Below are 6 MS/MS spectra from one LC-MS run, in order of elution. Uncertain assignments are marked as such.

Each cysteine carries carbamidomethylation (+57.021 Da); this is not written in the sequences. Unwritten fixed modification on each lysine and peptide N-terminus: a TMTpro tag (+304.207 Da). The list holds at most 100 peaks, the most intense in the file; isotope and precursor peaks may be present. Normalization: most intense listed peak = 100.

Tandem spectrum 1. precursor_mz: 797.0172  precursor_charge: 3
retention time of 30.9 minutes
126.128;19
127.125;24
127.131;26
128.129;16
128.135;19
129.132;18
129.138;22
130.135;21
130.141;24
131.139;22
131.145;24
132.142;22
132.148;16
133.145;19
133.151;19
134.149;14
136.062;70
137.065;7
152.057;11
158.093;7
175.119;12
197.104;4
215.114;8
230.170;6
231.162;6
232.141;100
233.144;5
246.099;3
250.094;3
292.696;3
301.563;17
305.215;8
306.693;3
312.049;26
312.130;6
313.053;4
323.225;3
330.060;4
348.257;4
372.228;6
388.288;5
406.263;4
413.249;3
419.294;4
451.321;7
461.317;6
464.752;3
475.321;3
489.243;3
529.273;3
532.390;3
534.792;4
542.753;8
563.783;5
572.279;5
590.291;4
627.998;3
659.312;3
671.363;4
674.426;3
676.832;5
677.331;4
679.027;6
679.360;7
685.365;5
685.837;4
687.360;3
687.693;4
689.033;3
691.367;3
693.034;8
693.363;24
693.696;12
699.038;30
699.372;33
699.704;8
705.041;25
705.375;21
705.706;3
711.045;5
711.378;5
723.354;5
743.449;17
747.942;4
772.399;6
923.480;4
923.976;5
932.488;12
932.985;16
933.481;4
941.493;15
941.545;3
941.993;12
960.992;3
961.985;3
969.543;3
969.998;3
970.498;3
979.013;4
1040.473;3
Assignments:
| m/z | ion |
|---|---|
| 175.119 | y1 |
| 232.141 | y2 |
| 489.243 | y5 |
| 590.291 | y6 |
| 461.317 | b1 |
| 231.162 | b1²⁺ |
| 674.426 | b3 |
| 158.093 | y1-NH3 |
| 215.114 | y2-NH3 |
| 572.279 | y6-H2O |
| 659.312 | y7-H3PO4 |
| 772.399 | y8-H3PO4 |
| 464.752 | y9-H3PO4²⁺ |
| 529.273 | y10-H3PO4²⁺ |
| 743.449 | b4-H3PO4 |
| 372.228 | b4-H3PO4²⁺ |
| 969.543 | b6-H3PO4 |
| 532.390 | a2 |
| 305.215 | intact tag |
| 126.128 | reporter ion |
| 127.125 | reporter ion |
| 127.131 | reporter ion |
| 128.129 | reporter ion |
| 128.135 | reporter ion |
| 129.132 | reporter ion |
| 129.138 | reporter ion |
| 130.135 | reporter ion |
| 130.141 | reporter ion |
| 131.139 | reporter ion |
| 131.145 | reporter ion |
| 132.142 | reporter ion |
| 132.148 | reporter ion |
| 133.145 | reporter ion |
| 133.151 | reporter ion |
| 134.149 | reporter ion |
| 233.144 | y2 iso1 |
ID: RVNS(+79.97)PES(+79.97)ERLS(+79.97)TAADGR
Estimated confidence: 75%
Other contenders: RVNS(+79.97)PES(+79.97)ERLST(+79.97)AADGR, 25%
The peaks do not settle the modification site.
Protein match: Tau-tubulin kinase 1 (Ttbk1, Q6PCN3)

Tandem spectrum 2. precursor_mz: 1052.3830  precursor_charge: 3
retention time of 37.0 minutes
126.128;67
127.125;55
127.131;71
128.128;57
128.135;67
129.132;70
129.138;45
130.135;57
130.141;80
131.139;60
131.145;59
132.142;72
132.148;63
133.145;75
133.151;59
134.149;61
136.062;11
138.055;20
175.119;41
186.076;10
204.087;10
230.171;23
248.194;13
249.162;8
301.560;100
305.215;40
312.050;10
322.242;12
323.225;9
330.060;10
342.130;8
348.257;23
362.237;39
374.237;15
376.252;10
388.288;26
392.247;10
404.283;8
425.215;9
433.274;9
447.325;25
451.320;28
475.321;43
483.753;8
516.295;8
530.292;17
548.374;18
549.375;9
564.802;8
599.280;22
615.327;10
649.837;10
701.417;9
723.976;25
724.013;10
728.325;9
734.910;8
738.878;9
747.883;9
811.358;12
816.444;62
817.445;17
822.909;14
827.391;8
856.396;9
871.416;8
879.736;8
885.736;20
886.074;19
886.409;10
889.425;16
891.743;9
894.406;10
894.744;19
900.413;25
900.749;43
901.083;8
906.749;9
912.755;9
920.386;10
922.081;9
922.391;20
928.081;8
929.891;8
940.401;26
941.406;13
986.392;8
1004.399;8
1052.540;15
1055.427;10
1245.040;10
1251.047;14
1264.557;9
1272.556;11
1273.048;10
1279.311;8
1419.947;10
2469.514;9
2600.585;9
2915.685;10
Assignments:
| m/z | ion |
|---|---|
| 175.119 | y1 |
| 425.215 | y3 |
| 599.280 | y5 |
| 728.325 | y6 |
| 1004.399 | y8 |
| 362.237 | b1 |
| 475.321 | b2 |
| 701.417 | b4 |
| 816.444 | b5 |
| 530.292 | b7²⁺ |
| 811.358 | y7-CH4SO |
| 940.401 | y8-CH4SO |
| 986.392 | y8-H2O |
| 1055.427 | y9-CH4SO |
| 564.802 | b8-H3PO4²⁺ |
| 615.327 | b9-H3PO4²⁺ |
| 447.325 | a2 |
| 342.130 | int(PED) |
| 305.215 | intact tag |
| 126.128 | reporter ion |
| 127.125 | reporter ion |
| 127.131 | reporter ion |
| 128.128 | reporter ion |
| 128.135 | reporter ion |
| 129.132 | reporter ion |
| 129.138 | reporter ion |
| 130.135 | reporter ion |
| 130.141 | reporter ion |
| 131.139 | reporter ion |
| 131.145 | reporter ion |
| 132.142 | reporter ion |
| 132.148 | reporter ion |
| 133.145 | reporter ion |
| 133.151 | reporter ion |
| 134.149 | reporter ion |
| 817.445 | b5 iso1 |
| 941.406 | y8-CH4SO iso1 |
ID: GLPEDSRS(+79.97)TS(+79.97)S(+79.97)HGT(+79.97)DEM(+15.99)ESSSYR
Estimated confidence: 70%
Other contenders: GLPEDSRS(+79.97)T(+79.97)S(+79.97)S(+79.97)HGTDEM(+15.99)ESSSYR, 10%; GLPEDSRST(+79.97)S(+79.97)S(+79.97)HGT(+79.97)DEM(+15.99)ESSSYR, 10%
The peaks do not settle the modification site.
Protein match: PHD finger protein 6 (Phf6, Q9D4J7)

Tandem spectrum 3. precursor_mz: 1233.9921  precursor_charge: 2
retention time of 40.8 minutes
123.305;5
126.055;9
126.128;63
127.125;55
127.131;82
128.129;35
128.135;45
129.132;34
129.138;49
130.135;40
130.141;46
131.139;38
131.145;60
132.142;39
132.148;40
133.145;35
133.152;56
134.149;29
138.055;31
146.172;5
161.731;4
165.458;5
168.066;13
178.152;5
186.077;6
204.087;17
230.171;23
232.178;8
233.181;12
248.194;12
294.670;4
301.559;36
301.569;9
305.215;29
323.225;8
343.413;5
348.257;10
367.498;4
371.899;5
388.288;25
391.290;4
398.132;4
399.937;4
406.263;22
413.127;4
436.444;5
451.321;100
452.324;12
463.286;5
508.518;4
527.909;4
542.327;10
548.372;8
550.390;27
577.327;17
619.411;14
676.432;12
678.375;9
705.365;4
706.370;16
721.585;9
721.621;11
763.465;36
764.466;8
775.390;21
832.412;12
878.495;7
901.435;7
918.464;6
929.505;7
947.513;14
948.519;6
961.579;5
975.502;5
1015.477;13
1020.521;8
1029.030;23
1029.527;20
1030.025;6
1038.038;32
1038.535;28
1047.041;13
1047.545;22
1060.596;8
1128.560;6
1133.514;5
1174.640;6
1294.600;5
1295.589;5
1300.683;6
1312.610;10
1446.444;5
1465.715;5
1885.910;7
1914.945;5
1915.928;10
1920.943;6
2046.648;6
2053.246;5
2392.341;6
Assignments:
| m/z | ion |
|---|---|
| 451.321 | y1 |
| 550.390 | y2 |
| 406.263 | b1 |
| 463.286 | b2 |
| 577.327 | b3 |
| 706.370 | b4 |
| 619.411 | y3-H3PO4 |
| 676.432 | y4-H3PO4 |
| 763.465 | y5-H3PO4 |
| 878.495 | y6-H3PO4 |
| 775.390 | b5-H3PO4 |
| 832.412 | b6-H3PO4 |
| 678.375 | a4 |
| 305.215 | intact tag |
| 126.128 | reporter ion |
| 127.125 | reporter ion |
| 127.131 | reporter ion |
| 128.129 | reporter ion |
| 128.135 | reporter ion |
| 129.132 | reporter ion |
| 129.138 | reporter ion |
| 130.135 | reporter ion |
| 130.141 | reporter ion |
| 131.139 | reporter ion |
| 131.145 | reporter ion |
| 132.142 | reporter ion |
| 132.148 | reporter ion |
| 133.145 | reporter ion |
| 133.152 | reporter ion |
| 134.149 | reporter ion |
| 452.324 | y1 iso1 |
| 764.466 | y5-H3PO4 iso1 |
ID: TGNES(+79.97)GS(+79.97)NLS(+79.97)DSGS(+79.97)VK
Estimated confidence: 98%
Intensity explained: 63%

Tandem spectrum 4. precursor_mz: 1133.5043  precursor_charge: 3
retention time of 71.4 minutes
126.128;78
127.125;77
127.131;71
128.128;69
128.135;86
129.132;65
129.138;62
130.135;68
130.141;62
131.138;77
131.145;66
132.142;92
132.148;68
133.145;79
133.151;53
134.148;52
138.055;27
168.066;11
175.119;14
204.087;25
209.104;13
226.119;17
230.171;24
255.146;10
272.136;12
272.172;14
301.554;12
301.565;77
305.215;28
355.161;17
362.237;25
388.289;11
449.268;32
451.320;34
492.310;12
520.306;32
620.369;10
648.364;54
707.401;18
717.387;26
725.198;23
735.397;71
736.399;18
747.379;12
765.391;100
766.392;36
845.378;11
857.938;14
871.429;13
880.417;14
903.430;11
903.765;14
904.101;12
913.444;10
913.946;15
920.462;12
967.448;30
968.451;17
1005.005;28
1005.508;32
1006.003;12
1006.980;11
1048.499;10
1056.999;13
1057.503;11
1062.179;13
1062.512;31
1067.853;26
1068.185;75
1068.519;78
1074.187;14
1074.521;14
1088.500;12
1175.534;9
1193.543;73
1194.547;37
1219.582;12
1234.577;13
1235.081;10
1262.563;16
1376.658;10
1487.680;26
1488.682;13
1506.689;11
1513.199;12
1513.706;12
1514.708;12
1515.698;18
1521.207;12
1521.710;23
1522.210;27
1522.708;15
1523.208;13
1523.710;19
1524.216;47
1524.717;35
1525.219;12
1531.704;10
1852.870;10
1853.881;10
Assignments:
| m/z | ion |
|---|---|
| 765.391 | y7 |
| 880.417 | y8 |
| 967.448 | y9 |
| 1193.543 | y11 |
| 362.237 | b1 |
| 449.268 | b2 |
| 520.306 | b3 |
| 648.364 | b4 |
| 735.397 | b5 |
| 1376.658 | b11 |
| 747.379 | y7-H2O |
| 1175.534 | y11-H2O |
| 1262.563 | y12-H3PO4 |
| 1487.680 | y14-H3PO4 |
| 717.387 | b5-H2O |
| 857.938 | b14-H3PO4²⁺ |
| 492.310 | a3 |
| 620.369 | a4 |
| 707.401 | a5 |
| 355.161 | int(PQE) |
| 305.215 | intact tag |
| 126.128 | reporter ion |
| 127.125 | reporter ion |
| 127.131 | reporter ion |
| 128.128 | reporter ion |
| 128.135 | reporter ion |
| 129.132 | reporter ion |
| 129.138 | reporter ion |
| 130.135 | reporter ion |
| 130.141 | reporter ion |
| 131.138 | reporter ion |
| 131.145 | reporter ion |
| 132.142 | reporter ion |
| 132.148 | reporter ion |
| 133.145 | reporter ion |
| 133.151 | reporter ion |
| 134.148 | reporter ion |
| 736.399 | b5 iso1 |
| 766.392 | y7 iso1 |
| 968.451 | y9 iso1 |
| 1194.547 | y11 iso1 |
| 1488.682 | y14-H3PO4 iso1 |
ID: GSAQSPQETGEIS(+79.97)RPQS(+79.97)PESDRDIFGAS at M+1
Estimated confidence: 65%
Other contenders: GSAQSPQET(+79.97)GEISRPQS(+79.97)PESDRDIFGAS at M+1, 35%
The peaks do not settle the modification site.
Protein match: Voltage-gated delayed rectifier potassium channel KCNH1 (Kcnh1, Q60603)

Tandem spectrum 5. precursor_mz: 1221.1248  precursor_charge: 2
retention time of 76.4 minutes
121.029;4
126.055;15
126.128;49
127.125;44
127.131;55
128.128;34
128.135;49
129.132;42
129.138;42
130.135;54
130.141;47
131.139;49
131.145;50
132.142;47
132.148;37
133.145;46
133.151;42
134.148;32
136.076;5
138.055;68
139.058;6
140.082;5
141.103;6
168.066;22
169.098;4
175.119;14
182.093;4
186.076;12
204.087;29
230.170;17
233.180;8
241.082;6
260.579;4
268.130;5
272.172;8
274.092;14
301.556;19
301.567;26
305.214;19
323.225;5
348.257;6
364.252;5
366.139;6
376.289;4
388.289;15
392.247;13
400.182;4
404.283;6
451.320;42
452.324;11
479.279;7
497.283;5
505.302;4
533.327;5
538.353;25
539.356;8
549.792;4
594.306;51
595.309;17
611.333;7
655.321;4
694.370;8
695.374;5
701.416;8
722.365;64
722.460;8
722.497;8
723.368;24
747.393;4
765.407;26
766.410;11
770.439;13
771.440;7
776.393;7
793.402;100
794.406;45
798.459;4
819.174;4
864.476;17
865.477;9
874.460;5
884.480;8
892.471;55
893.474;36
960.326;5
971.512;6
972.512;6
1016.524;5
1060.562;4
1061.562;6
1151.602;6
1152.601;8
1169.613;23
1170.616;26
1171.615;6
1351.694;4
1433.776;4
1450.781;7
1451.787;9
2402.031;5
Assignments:
| m/z | ion |
|---|---|
| 451.320 | y1 |
| 538.353 | y2 |
| 701.416 | y3 |
| 392.247 | b1 |
| 479.279 | b2 |
| 594.306 | b3 |
| 722.365 | b4 |
| 793.402 | b5 |
| 892.471 | b6 |
| 1060.562 | b8 |
| 770.439 | y4-H3PO4 |
| 884.480 | y5-H3PO4 |
| 1169.613 | y8-H3PO4 |
| 1450.781 | y11-H3PO4 |
| 874.460 | b6-H2O |
| 971.512 | b7-H2O |
| 364.252 | a1 |
| 694.370 | a4 |
| 765.407 | a5 |
| 864.476 | a6 |
| 141.103 | int(PA-CO) |
| 169.098 | int(PA) |
| 400.182 | int(PTSN) |
| 136.076 | Imm-Y |
| 305.214 | intact tag |
| 126.128 | reporter ion |
| 127.125 | reporter ion |
| 127.131 | reporter ion |
| 128.128 | reporter ion |
| 128.135 | reporter ion |
| 129.132 | reporter ion |
| 129.138 | reporter ion |
| 130.135 | reporter ion |
| 130.141 | reporter ion |
| 131.139 | reporter ion |
| 131.145 | reporter ion |
| 132.142 | reporter ion |
| 132.148 | reporter ion |
| 133.145 | reporter ion |
| 133.151 | reporter ion |
| 134.148 | reporter ion |
| 452.324 | y1 iso1 |
| 539.356 | y2 iso1 |
| 595.309 | b3 iso1 |
| 695.374 | a4 iso1 |
| 723.368 | b4 iso1 |
| 766.410 | a5 iso1 |
| 771.440 | y4-H3PO4 iso1 |
| 794.406 | b5 iso1 |
| 865.477 | a6 iso1 |
| 893.474 | b6 iso1 |
| 972.512 | b7-H2O iso1 |
| 1061.562 | b8 iso1 |
| 1170.616 | y8-H3PO4 iso1 |
| 1171.615 | y8-H3PO4 iso2 |
| 1451.787 | y11-H3PO4 iso1 |
ID: SSDQAVPAIPTSNS(+79.97)YSK at M+1
Estimated confidence: 98%
Intensity explained: 77% | Protein match: Serine/threonine-protein kinase MARK2 (Mark2, Q05512)

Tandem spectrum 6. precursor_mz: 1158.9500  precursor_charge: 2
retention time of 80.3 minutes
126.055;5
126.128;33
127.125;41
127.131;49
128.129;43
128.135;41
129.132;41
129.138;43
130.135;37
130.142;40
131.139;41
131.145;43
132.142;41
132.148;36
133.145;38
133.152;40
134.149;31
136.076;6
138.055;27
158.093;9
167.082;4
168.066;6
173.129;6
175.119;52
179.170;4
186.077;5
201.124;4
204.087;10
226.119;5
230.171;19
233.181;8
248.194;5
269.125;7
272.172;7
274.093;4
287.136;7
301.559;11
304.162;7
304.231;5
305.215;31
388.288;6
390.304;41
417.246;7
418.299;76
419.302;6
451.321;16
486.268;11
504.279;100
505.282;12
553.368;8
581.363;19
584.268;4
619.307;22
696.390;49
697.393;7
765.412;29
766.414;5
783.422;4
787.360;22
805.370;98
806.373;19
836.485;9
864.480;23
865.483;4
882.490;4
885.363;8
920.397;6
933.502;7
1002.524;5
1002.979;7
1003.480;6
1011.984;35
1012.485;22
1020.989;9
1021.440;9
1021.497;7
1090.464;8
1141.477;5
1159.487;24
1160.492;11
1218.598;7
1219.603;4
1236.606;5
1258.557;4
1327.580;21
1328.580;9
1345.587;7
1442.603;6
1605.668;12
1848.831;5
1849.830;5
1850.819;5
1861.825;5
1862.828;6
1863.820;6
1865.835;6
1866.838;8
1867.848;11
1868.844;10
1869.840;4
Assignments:
| m/z | ion |
|---|---|
| 175.119 | y1 |
| 304.162 | y2 |
| 417.246 | y3 |
| 504.279 | y4 |
| 619.307 | y5 |
| 805.370 | y7 |
| 920.397 | y8 |
| 418.299 | b1 |
| 581.363 | b2 |
| 696.390 | b3 |
| 783.422 | b4 |
| 882.490 | b5 |
| 158.093 | y1-NH3 |
| 287.136 | y2-NH3 |
| 486.268 | y4-H2O |
| 787.360 | y7-H2O |
| 765.412 | b4-H2O |
| 864.480 | b5-H2O |
| 390.304 | a1 |
| 553.368 | a2 |
| 173.129 | int(SL-CO) |
| 201.124 | int(SL) |
| 136.076 | Imm-Y |
| 305.215 | intact tag |
| 126.128 | reporter ion |
| 127.125 | reporter ion |
| 127.131 | reporter ion |
| 128.129 | reporter ion |
| 128.135 | reporter ion |
| 129.132 | reporter ion |
| 129.138 | reporter ion |
| 130.135 | reporter ion |
| 130.142 | reporter ion |
| 131.139 | reporter ion |
| 131.145 | reporter ion |
| 132.142 | reporter ion |
| 132.148 | reporter ion |
| 133.145 | reporter ion |
| 133.152 | reporter ion |
| 134.149 | reporter ion |
| 419.302 | b1 iso1 |
| 505.282 | y4 iso1 |
| 697.393 | b3 iso1 |
| 766.414 | b4-H2O iso1 |
| 806.373 | y7 iso1 |
| 865.483 | b5-H2O iso1 |
ID: LYDSVS(+79.97)S(+79.97)T(+79.97)DGEDSLER
Estimated confidence: 80%
Other contenders: LYDS(+79.97)VS(+79.97)S(+79.97)TDGEDSLER, 15%
The peaks do not settle the modification site.
Protein match: Neurabin-1 (Ppp1r9a, H3BJD6)

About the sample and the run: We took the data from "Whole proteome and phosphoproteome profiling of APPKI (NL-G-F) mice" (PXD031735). Material from Mus musculus was analysed. Sample conditions: material: brain. Digestion protease: trypsin. Data were collected with HCD fragmentation on Q Exactive HF.